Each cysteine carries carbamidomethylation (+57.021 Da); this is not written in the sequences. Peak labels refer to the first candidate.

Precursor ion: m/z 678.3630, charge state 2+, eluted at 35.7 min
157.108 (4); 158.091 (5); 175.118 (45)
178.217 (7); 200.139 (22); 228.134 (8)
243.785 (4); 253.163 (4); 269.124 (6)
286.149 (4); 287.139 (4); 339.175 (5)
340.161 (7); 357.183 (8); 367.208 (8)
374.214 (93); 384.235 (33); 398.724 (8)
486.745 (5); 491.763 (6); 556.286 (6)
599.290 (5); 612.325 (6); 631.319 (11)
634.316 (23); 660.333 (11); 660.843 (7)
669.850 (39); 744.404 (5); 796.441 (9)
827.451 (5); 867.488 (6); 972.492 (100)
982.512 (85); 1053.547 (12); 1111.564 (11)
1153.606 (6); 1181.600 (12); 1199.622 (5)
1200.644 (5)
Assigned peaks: y1 +R (175.12); y3 +AQ (374.21); y6 +AAD (631.32); y7 +L (744.40); y9 +PM (972.49); y9^2 (486.75); b2 +NL (228.13); b3 +R (384.24); b5 +PM (612.33); b7 +LA (796.44); b7^2 (398.72); b8 +A (867.49); b9 +D (982.51); b9^2 (491.76); b10 +A (1053.55); b11 +Q (1181.60); y1-H2O (157.11); y1-NH3 (158.09); y2-NH3 (286.15); y3-NH3 (357.18); y10-NH3 (1111.56); y10-NH3^2 (556.29); b3-NH3 (367.21); a2 (200.14); a11 (1153.61); parent-NH3^2 (669.85)
Top candidate: NLRPMLAADAQR
Confidence: 99%
Mods: none; Formula: C56H98N20O17S; Precursor error: -1.8 ppm; Explained intensity: 85%; Bonds covered: 9 of 11; Taxon: Homo sapiens; Measured neutral mass: 1354.711 Da

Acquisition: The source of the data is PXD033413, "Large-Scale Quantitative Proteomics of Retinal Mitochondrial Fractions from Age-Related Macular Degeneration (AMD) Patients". The origin of the sample is Homo sapiens. Experimental condition: material: retinal pigment epithelium, organelle-enriched fraction; clinical group: early AMD (Minnesota Grading System stage 2). Peptides were produced with trypsin as the protease. The mass spectrometer used for acquisition was Orbitrap Fusion Lumos.